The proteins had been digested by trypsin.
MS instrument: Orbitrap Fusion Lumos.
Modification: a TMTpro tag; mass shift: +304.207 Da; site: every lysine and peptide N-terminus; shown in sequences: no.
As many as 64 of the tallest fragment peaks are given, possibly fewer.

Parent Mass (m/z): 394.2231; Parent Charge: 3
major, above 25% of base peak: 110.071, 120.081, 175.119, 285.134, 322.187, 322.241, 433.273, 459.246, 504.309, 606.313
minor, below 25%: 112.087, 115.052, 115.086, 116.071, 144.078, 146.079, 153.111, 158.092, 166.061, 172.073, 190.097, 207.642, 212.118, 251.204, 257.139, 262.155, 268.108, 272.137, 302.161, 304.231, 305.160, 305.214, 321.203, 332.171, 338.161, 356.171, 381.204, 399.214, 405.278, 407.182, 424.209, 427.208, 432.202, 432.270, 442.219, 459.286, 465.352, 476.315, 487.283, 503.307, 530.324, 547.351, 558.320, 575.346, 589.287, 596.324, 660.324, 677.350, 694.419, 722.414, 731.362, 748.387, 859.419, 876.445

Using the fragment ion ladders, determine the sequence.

The precursor has m/z 394.2231 and charge 3+, which gives a neutral mass of 1179.647 Da.

The y-ion series, read from the C-terminus, with a start of 19.018 (water plus a proton):
y1 175.119: +156.101 = R
y2 322.187: +147.068 = F
y3 459.246: +137.059 = H
y4 606.313: +147.067 = F
y5 677.350: +71.037 = A
y6 748.387: +71.037 = A
Going from the last y ion to the whole peptide (MH+): 432.27 = Q with the terminal +304.21

b ions read from the N-terminal end; the starting point is a proton (1.007):
b1 433.273: +432.266 = Q with the terminal +304.21
b2 504.309: +71.036 = A
b3 575.346: +71.037 = A
b4 722.414: +147.068 = F
Mass difference, last b ion to MH+ minus H2O: 440.23 = a gap (residues unknown)

The matching peptide is QAAFHFR; 1179.647 Da is its calculated mass.

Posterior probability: 99%
Peak assignments:
175.12: y1+
322.19: y2+
459.25: y3+
606.31: y4+
677.35: y5+
748.39: y6+
433.27: b1+
504.31: b2+
575.35: b3+
722.41: b4+
158.09: y1-NH3+
305.16: y2-NH3+
442.22: y3-NH3+
589.29: y4-NH3+
660.32: y5-NH3+
731.36: y6-NH3+
487.28: b2-NH3+
558.32: b3-NH3+
405.28: a1+
476.32: a2+
547.35: a3+
694.42: a4+
257.14: int FH-CO
285.13: int FH
356.17: int AFH
427.21: int AAFH
432.20: int FHF
110.07: immonium H
112.09: immonium R-NH3
120.08: immonium F
305.21: intact tag